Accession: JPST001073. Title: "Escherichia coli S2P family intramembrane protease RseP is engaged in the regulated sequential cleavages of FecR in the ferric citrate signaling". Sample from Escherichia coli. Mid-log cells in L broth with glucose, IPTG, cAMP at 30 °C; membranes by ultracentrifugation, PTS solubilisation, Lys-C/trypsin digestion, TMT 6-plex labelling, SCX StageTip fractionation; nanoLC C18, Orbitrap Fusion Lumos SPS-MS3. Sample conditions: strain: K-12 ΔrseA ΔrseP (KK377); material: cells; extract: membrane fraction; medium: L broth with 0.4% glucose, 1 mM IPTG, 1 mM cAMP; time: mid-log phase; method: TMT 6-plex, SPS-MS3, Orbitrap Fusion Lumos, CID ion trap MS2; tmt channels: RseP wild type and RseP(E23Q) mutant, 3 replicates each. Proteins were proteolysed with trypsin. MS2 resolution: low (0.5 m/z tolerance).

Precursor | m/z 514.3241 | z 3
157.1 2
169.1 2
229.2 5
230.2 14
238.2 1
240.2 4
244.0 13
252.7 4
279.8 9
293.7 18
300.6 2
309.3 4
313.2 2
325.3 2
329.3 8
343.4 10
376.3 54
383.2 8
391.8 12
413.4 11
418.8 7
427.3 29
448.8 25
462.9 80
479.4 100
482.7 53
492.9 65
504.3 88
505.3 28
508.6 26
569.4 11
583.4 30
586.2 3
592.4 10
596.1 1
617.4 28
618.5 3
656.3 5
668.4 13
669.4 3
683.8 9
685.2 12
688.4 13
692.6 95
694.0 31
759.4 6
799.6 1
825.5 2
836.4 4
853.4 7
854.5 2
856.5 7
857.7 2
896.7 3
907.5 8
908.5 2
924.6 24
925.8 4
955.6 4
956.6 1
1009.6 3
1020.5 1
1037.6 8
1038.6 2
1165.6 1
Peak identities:
* 229.2 = b2^2
* 252.7 = y2^2
* 293.7 = b3^2
* 309.3 = y3^2
* 343.4 = b4^2
* 376.3 = y1
* 391.8 = b5^2
* 427.3 = b6^2
* 462.9 = b7^2
* 504.3 = y2
* 505.3 = y2 13C
* 508.6 = precursor-18^3
* 583.4 = b9^2
* 586.2 = b3
* 617.4 = y3
* 618.5 = y3 13C
* 668.4 = b4-17
* 669.4 = b4-17 13C
* 688.4 = y4
* 759.4 = y5
* 836.4 = b6-17
* 853.4 = b6
* 854.5 = b6 13C
* 856.5 = y6
* 857.7 = y6 13C
* 907.5 = b7-17
* 908.5 = b7-17 13C
* 924.6 = b7
* 955.6 = y7
* 956.6 = y7 13C
* 1037.6 = b8
* 1038.6 = b8 13C
Candidate: [+229.1629]-AREVPAAIQK[+229.1629]
Match confidence: 99%
Theoretical neutral mass: 1539.9503 Da
Precursor mass error: +0.1 ppm
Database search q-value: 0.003
Measured neutral mass: 1539.950 Da